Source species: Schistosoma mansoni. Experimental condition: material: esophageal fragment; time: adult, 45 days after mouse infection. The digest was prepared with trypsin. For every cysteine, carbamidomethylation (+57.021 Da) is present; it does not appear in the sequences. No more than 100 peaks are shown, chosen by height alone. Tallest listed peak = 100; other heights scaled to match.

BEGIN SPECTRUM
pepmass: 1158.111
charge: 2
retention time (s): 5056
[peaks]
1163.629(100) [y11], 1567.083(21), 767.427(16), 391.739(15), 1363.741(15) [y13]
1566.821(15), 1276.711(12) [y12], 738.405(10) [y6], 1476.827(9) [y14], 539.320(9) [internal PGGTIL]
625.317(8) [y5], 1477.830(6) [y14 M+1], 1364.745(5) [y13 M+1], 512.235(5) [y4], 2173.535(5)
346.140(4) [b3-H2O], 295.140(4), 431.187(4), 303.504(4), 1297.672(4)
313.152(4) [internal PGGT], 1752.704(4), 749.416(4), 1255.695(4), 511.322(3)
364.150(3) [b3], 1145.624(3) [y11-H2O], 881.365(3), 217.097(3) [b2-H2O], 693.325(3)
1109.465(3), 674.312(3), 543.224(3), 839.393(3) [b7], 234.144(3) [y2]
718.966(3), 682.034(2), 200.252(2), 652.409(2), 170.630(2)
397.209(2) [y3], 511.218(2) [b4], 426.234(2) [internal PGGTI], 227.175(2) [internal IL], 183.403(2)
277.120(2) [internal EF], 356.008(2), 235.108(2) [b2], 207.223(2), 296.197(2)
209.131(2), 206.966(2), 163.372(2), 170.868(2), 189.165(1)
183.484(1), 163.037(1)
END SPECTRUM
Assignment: FSEFSQILSLPGGTILLDYSK
Est. probability: 0.99
Molecular formula: C108H167N23O33 | Matched intensity: 59% | Observed mass: 2314.207 Da